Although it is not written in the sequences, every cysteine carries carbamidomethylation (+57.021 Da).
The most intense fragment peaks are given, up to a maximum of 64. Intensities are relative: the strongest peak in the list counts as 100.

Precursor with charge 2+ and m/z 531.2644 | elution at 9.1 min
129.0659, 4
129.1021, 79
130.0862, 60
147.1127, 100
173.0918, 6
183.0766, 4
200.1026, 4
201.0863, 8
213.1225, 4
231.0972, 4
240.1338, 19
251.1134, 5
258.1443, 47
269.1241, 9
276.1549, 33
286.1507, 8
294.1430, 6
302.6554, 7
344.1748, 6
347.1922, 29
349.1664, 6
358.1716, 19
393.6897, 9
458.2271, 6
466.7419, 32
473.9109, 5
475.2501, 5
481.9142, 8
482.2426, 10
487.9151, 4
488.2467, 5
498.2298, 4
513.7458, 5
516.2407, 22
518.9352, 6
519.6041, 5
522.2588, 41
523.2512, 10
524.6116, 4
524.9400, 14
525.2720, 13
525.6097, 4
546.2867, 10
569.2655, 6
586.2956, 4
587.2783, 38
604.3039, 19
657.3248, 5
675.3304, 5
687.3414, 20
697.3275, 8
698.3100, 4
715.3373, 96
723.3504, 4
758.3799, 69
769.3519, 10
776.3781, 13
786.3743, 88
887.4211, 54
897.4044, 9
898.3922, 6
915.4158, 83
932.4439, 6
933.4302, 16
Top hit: ERTEAQAEK (0.99)
Modifications: none; Formula: C42H72N14O18; Calculated monoisotopic mass: 1060.5149 Da; Explained intensity: 85%; Bonds covered: 8 of 8; Protein's organism: Trichoplusia ni; Measured neutral mass: 1060.514 Da; Order taken from the database: none
Marked peaks:
mz,ion
129.1021,y1-H2O
130.0862,y1-NH3
147.1127,y1
173.0918,EA-CO internal
183.0766,EA-H2O internal
200.1026,AQ internal
201.0863,EA internal
231.0972,TE internal
258.1443,y2-H2O
269.1241,b2-NH3
276.1549,y2
286.1507,b2
294.1430,b5(2+)
347.1922,y3
349.1664,b6-H2O(2+)
358.1716,b6(2+)
393.6897,b7(2+)
458.2271,y4-NH3
466.7419,y8(2+)
475.2501,y4
488.2467,a4
498.2298,b4-H2O
516.2407,b4
522.2588,p-H2O(2+)
546.2867,y5
569.2655,b5-H2O
587.2783,b5
657.3248,y6-H2O
675.3304,y6
687.3414,a6
697.3275,b6-H2O
698.3100,b6-NH3
715.3373,b6
758.3799,a7
769.3519,b7-NH3
776.3781,y7
786.3743,b7
887.4211,a8
897.4044,b8-H2O
898.3922,b8-NH3
915.4158,b8

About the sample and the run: Source species: Trichoplusia ni. Conditions of this sample: strain: High Five cells; material: purified recombinant human UBR4/KCMF1/CALM1 complex with copurified insect proteins; extract: HisTrap affinity and size-exclusion purification. Proteins were subjected to digestion with trypsin. Instrument: Orbitrap Exploris 480; fragmentation: HCD.